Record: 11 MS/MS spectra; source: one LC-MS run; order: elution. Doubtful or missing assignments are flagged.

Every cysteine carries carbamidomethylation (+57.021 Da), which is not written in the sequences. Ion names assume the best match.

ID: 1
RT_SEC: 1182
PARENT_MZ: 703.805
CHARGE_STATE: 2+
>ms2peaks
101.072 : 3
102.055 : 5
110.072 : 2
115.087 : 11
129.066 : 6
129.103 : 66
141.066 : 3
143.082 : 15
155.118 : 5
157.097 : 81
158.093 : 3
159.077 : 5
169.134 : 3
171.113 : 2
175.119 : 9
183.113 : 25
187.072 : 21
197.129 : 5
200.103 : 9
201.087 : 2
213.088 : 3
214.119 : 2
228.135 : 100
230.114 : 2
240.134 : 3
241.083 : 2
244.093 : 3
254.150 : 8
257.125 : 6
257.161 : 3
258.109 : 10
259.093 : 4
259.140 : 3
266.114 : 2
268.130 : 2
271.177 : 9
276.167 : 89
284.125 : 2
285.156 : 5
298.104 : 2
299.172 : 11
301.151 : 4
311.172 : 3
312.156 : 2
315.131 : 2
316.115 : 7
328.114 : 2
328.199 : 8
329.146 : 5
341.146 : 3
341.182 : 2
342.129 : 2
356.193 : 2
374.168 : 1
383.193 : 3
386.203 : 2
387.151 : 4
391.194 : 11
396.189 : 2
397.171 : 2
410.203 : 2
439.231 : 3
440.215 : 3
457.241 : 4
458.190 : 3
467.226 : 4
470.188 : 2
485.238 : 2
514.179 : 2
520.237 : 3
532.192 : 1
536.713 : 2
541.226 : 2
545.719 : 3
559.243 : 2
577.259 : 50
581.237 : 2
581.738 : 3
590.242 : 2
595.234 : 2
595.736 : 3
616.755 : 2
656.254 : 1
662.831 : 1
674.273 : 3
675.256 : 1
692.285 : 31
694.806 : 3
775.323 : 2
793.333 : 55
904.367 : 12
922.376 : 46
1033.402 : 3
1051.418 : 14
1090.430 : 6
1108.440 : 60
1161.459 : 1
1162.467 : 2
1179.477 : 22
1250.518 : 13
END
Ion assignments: no ion series assigned
Hits: no confident match

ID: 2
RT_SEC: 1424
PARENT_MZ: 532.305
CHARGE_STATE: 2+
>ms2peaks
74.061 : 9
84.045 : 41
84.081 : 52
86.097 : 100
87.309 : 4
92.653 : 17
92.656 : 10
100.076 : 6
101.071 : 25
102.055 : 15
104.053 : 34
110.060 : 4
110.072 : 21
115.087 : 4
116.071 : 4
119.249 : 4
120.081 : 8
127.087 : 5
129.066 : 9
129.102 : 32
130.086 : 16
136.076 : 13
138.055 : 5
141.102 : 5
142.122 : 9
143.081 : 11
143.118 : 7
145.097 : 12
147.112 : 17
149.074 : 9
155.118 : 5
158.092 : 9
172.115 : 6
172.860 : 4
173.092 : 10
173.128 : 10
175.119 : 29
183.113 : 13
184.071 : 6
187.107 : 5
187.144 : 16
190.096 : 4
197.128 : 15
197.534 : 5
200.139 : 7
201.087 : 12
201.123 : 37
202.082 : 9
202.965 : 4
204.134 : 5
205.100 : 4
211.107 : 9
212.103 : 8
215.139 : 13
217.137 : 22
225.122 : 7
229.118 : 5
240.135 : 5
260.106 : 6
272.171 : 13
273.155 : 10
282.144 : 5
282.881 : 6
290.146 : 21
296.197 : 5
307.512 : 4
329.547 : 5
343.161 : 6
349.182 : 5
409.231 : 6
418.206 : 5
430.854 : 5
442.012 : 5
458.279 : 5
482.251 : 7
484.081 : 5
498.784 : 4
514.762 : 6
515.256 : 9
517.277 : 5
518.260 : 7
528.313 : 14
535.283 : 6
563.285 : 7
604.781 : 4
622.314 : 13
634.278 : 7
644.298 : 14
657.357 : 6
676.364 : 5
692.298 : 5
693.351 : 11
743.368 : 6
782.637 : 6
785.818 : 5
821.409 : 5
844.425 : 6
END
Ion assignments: no ion series assigned
Hits: no peptide assigned

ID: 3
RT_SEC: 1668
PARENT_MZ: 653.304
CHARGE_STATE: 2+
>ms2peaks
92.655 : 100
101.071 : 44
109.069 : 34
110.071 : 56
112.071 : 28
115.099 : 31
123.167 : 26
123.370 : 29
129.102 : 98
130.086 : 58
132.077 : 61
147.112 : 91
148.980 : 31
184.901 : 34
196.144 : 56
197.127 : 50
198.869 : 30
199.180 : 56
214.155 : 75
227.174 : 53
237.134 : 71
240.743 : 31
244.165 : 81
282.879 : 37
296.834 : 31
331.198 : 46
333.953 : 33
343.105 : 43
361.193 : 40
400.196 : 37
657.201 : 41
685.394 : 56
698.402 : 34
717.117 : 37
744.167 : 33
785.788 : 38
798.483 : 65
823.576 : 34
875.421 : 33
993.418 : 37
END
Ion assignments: no ion series assigned
Hits: no reliable match

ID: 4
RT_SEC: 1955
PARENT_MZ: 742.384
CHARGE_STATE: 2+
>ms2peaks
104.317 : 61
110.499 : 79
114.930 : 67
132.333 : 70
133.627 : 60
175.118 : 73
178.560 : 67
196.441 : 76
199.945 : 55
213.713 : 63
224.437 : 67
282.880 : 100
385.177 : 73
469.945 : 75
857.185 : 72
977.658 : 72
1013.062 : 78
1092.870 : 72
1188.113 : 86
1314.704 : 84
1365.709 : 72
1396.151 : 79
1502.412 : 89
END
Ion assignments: no ion series assigned
Hits: not identified

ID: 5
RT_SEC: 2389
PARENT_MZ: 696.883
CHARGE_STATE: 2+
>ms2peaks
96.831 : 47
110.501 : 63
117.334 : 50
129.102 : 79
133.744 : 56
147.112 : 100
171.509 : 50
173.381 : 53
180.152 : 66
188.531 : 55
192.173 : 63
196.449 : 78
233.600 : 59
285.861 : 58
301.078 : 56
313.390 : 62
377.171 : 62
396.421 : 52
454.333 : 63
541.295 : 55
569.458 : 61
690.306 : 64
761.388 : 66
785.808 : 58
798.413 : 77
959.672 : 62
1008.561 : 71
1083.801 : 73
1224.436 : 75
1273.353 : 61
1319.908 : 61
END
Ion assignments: no ion series assigned
Hits: no peptide assigned

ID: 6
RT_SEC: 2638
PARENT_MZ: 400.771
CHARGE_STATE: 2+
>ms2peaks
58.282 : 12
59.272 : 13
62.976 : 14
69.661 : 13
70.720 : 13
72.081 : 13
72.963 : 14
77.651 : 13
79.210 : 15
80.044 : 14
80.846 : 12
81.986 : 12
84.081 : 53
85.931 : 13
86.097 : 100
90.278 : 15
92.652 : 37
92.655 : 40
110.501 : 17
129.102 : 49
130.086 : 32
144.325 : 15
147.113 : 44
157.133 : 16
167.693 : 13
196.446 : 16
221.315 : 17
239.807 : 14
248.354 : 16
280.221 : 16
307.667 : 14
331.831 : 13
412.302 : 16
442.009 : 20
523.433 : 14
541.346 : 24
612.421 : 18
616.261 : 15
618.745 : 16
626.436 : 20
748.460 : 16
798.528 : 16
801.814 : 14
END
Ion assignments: no ion series assigned
Hits: none found

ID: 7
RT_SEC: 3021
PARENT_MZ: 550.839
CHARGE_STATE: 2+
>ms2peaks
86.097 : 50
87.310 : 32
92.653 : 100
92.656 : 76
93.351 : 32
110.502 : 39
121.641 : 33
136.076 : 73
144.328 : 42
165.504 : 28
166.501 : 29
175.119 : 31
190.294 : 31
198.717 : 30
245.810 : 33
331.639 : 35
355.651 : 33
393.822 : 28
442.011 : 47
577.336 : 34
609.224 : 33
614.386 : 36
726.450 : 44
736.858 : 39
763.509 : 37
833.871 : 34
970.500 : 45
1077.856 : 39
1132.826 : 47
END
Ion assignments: no ion series assigned
Hits: no peptide assigned

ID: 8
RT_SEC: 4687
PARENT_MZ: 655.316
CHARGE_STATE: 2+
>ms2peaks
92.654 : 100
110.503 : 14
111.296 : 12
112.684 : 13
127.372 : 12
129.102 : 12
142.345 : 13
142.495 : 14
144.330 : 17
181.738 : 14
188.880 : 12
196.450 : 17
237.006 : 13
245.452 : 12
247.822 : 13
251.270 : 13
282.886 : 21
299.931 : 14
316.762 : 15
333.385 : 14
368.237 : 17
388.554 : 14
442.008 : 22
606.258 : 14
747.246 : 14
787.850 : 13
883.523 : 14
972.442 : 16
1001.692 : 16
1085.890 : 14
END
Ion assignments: y5 = 606.26, y1-18 = 129.10
Hits:
- KRASSSSCNGQK, 0.60

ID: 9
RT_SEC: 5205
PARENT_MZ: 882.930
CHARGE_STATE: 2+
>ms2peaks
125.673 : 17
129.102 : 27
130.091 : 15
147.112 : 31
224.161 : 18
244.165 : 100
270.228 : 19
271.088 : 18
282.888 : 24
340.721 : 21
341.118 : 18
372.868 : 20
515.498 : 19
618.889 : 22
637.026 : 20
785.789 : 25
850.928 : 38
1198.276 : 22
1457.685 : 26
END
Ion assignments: no ion series assigned
Hits: not identified

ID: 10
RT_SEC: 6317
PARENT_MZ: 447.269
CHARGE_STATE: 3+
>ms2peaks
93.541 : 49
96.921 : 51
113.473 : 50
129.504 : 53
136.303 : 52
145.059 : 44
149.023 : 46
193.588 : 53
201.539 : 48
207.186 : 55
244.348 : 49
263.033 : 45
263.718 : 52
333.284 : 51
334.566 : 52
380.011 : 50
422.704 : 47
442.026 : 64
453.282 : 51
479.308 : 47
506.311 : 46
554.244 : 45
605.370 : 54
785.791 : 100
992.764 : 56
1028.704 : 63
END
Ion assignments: no ion series assigned
Hits: no confident match

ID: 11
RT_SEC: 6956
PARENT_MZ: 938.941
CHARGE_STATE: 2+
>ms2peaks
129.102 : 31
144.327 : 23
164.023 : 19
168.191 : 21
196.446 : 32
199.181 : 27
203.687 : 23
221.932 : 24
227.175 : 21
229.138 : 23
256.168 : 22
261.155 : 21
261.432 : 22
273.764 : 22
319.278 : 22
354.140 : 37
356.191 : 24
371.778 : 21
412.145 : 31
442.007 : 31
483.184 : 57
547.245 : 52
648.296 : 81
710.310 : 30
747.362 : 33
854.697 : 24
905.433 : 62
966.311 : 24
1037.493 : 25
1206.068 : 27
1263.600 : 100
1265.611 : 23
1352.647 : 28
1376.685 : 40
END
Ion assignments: no ion series assigned
Hits: no reliable match

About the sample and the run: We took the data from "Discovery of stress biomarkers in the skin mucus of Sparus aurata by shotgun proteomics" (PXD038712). Sample species: Sparus aurata. Gilthead seabream were exposed to mild and more intense levels of different stressors (overcrowding, repeated net-handling, hypoxia) in triplicate tanks, with four fish per tank sampled. Skin mucus proteomes were profiled by shotgun proteomics to find minimally invasive stress biomarkers and stress-related pathway changes. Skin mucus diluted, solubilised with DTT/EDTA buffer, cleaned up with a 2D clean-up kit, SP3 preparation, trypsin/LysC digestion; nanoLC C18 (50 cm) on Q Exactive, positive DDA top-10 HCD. The protease used was trypsin. Instrument for these spectra: Q Exactive.